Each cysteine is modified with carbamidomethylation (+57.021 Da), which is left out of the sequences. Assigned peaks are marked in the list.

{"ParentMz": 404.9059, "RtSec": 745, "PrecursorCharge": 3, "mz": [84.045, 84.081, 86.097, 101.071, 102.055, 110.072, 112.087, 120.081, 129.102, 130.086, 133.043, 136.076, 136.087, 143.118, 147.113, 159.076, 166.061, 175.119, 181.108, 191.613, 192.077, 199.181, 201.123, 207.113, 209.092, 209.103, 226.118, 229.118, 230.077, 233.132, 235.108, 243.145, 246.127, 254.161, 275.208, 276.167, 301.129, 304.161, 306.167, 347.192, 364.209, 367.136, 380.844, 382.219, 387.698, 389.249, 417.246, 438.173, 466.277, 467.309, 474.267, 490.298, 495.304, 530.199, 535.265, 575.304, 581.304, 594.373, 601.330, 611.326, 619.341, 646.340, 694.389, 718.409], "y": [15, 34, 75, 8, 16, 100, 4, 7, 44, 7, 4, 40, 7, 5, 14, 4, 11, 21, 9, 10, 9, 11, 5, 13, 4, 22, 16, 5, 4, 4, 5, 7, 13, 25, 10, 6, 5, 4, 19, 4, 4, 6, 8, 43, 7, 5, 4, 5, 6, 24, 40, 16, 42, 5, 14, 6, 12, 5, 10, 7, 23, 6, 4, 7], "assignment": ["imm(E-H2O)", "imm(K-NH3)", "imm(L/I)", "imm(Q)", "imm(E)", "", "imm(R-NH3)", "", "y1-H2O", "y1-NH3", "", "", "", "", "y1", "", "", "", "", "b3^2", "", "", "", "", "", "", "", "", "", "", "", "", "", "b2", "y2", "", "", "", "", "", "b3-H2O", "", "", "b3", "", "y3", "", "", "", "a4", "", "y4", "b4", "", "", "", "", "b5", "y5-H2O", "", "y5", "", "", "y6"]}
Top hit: RPQLVETNKK
Confidence: 0.99
Competing matches: n/a
Mods: none | Chemical formula: C52H93N17O16 | Mass error: -2.3 ppm | Bond coverage: 8 of 9 | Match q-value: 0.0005 | Measured neutral mass: 1211.696 Da

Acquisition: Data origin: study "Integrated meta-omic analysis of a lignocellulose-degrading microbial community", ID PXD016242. The sample: organism: SEM1b microbial consortium (Ruminiclostridium thermocellum, Coprothermobacter proteolyticus, Methanothermobacter thermautotrophicus and others); material: cells from culture; medium: spruce cellulose medium; time: 13 h. Enzyme: trypsin. Setup: Q Exactive, HCD.